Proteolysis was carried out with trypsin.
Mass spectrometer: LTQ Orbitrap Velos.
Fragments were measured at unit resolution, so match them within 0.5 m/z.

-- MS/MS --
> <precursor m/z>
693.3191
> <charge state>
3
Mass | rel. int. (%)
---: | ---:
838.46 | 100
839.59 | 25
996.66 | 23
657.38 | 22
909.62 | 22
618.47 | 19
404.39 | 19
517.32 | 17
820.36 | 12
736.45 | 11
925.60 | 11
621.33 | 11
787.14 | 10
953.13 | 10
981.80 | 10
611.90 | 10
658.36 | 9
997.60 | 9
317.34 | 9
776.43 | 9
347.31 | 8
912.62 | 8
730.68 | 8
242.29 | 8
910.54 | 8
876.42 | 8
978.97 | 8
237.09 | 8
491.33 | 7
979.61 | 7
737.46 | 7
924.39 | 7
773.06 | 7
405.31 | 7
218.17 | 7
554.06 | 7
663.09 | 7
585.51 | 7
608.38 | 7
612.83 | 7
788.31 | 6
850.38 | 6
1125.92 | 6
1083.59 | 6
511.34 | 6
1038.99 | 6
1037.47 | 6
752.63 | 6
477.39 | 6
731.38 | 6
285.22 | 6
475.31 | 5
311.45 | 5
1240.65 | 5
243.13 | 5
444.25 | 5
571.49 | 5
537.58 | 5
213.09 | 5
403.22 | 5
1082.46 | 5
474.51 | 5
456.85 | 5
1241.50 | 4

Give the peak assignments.
317.34 (y3+) | 404.39 (y4+) | 517.32 (y5+) | 618.47 (y6+) | 909.62 (y9+) | 996.66 (y10+) | 237.09 (b2+) | 608.38 (b5+) | 736.45 (b6+) | 1082.46 (b9+) | 585.51 (b10++) | 1240.65 (b11+) | 242.29 (y2-H2O+) | 979.61 (y10-NH3+) | 912.62 (y17-H2O++) | 776.43 (b7-NH3+) | 611.90 (b11-H2O++) | 405.31 (y4+ isotope) | 910.54 (y9+ isotope) | 997.60 (y10+ isotope) | 1241.50 (b11+ isotope)

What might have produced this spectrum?
VHC[Carbamidomethyl]PNQGC[Carbamidomethyl]ESAYGTLSGLK, near certain

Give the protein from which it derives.
Zinc finger protein 512 (ZNF512, A0A8V0Y7S3), residues 415 to 433.